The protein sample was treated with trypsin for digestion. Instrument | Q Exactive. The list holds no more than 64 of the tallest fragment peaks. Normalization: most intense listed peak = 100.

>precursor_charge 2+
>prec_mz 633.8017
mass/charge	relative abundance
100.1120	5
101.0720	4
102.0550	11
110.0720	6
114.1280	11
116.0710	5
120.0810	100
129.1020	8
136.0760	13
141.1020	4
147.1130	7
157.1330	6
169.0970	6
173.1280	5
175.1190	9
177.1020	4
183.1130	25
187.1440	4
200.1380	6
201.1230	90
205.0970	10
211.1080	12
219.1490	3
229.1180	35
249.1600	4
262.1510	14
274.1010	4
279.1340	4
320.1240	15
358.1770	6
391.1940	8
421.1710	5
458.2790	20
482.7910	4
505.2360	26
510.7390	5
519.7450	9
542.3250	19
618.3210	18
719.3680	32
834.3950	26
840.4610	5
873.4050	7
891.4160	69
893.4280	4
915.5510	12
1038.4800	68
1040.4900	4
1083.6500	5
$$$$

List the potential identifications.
{"EVFGDTLNESR": "near certain"}

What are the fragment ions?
[(175.1190, "y1"), (262.1510, "y2"), (391.1940, "y3"), (505.2360, "y4"), (618.3210, "y5"), (719.3680, "y6"), (834.3950, "y7"), (891.4160, "y8"), (1038.4800, "y9"), (519.7450, "y9 2+"), (229.1180, "b2"), (873.4050, "y8-H2O"), (510.7390, "y9-H2O 2+"), (211.1080, "b2-H2O"), (358.1770, "b3-H2O"), (102.0550, "a1"), (201.1230, "a2"), (177.1020, "int FG-CO"), (205.0970, "int FG"), (274.1010, "int GDT"), (320.1240, "int FGD"), (421.1710, "int FGDT"), (120.0810, "Imm-F")]

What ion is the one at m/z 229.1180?
The peak at m/z 229.1180 is the ion b2, which here means the first 2 residues (EV), charge 1+.

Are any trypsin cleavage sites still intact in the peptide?
No site was missed.

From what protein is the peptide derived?
BTB/POZ domain-containing protein KCTD8 (Kctd8, Q50H33), residues 249 to 259 (shared; other genes: 2).